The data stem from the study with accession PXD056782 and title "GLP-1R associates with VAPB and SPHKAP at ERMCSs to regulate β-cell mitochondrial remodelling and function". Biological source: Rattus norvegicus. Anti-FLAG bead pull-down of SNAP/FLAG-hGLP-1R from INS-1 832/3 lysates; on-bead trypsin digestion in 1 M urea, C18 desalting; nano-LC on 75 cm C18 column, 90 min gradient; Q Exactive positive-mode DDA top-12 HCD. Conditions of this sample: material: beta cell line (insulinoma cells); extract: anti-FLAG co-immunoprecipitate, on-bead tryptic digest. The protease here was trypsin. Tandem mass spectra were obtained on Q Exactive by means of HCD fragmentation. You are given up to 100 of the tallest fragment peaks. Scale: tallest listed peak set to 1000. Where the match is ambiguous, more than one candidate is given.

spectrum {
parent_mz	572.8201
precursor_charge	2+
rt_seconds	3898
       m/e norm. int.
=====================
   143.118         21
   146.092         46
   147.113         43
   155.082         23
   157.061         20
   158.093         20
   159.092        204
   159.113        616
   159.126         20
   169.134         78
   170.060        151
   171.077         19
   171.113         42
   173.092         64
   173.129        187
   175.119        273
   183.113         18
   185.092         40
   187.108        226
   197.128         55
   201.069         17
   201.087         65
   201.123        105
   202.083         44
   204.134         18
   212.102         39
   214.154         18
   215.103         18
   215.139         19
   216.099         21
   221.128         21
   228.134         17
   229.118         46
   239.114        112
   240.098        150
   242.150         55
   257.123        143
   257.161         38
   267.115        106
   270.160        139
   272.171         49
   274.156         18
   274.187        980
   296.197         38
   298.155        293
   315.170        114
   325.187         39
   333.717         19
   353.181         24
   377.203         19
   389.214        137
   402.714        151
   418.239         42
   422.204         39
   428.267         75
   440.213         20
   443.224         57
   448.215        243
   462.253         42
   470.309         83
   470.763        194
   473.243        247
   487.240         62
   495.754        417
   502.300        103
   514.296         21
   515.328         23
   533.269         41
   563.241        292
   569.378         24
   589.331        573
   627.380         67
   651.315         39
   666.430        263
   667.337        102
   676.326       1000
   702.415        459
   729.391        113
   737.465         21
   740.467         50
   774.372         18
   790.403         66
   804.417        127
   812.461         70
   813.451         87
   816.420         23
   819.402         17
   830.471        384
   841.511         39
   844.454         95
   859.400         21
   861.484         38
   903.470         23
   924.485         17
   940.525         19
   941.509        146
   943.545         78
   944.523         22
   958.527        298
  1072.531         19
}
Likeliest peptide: SVQQLSLDVR
Match confidence: confident, 99%
PTMs: none
Molecular formula: C48H85N15O17
Precursor mass error: +0.8 ppm
Cleavages seen: 8 of 9
Neutral mass: 1143.626 Da
Order not shown by the fragments: S1-V2
Peak identities: y1 175.119, y2 274.187, y3 389.214, y4 502.300, y5 589.331, y6 702.415, y7 830.471, y8 958.527, b2 187.108, b3 315.170, b4 443.224, y1-NH3 158.093, y2-NH3 257.161, y7-H2O 812.461, y7-NH3 813.451, y8-H2O 940.525, y8-NH3 941.509, y8-H2O^2 470.763, a2 159.113, int. LS-CO 173.129, int. LS-H2O 183.113, int. LS 201.123, int. QL-CO 214.154, int. DV 215.103, int. VQ 228.134, int. LD 229.118, int. QL 242.150, int. QQ 257.123